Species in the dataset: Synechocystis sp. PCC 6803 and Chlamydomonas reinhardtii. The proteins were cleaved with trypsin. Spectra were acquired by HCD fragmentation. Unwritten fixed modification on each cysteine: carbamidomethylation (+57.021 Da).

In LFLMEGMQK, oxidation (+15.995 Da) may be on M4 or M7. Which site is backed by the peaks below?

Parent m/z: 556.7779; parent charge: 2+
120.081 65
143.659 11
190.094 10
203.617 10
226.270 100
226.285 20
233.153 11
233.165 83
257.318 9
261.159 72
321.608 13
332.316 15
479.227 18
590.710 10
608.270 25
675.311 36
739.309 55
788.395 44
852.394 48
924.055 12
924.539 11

The site turns out to be M7: LFLMEGM(ox)QK. The fragment evidence, y4 at 479.227 and y5 at 608.270, agrees with M7 but not with M4.

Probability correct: 99%
Peak identities: 479.227: y4, 608.270: y5, 739.309: y6, 852.394: y7, 261.159: b2, 675.311: y6-64, 788.395: y7-64, 233.165: a2, 120.081: Imm-F